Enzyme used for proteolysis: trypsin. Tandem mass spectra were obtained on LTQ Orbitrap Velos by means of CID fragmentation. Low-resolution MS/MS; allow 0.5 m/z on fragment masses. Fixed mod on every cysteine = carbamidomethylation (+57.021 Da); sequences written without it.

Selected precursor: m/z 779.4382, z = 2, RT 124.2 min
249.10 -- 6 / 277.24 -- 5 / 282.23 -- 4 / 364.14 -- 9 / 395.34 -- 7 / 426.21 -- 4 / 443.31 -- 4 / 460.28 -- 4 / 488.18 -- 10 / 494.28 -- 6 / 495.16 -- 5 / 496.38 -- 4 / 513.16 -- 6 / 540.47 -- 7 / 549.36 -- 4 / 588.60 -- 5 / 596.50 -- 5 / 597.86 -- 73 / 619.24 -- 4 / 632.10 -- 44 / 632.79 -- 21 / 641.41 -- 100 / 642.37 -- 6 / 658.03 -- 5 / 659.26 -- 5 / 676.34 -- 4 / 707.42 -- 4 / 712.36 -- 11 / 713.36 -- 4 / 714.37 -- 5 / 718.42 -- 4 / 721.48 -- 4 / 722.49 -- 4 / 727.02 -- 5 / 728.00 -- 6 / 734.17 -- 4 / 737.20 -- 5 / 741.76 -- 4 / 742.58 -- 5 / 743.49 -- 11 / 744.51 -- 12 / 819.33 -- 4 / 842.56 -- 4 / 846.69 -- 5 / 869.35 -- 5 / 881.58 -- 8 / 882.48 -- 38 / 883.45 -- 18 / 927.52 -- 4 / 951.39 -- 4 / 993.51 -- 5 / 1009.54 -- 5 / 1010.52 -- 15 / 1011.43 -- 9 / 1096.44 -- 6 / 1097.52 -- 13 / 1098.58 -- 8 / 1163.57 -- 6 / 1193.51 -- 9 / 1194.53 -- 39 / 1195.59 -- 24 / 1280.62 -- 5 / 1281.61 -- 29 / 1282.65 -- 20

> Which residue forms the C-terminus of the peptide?
The residue is lysine (K).

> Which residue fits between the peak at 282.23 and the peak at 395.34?
A gap of 113.11 fits leucine or isoleucine (L/I), residue mass 113.08.

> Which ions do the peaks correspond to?
282.23 → y2
395.34 → y3
494.28 → y4
712.36 → y6
882.48 → y8
1010.52 → y9
1097.52 → y10
549.36 → y10++
1194.53 → y11
597.86 → y11++
1281.61 → y12
364.14 → b3
676.34 → b6
1163.57 → b11
993.51 → y9-NH3
443.31 → b4-H2O
249.10 → a2
632.79 → y12-H2O++ or y12-NH3++
641.41 → y5 or y12++
713.36 → y6 iso1
883.45 → y8 iso1
1011.43 → y9 iso1
1098.58 → y10 iso1
1195.59 → y11 iso1
1282.65 → y12 iso1

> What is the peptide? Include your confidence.
LYSPSQIGAFVLMK[+4.0251] (confidence 99%)

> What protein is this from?
Stress-70 protein, mitochondrial (HSPA9, P38646), residues 160 to 173.

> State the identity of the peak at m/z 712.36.
The peak at m/z 712.36 is assigned to y6, which represents the last 6 residues (AFVLMK), charge 1+.

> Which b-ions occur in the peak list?
b3, b6 and b11.

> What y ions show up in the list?
y2, y3, y4, y6, y8, y9, y10, y11 and y12.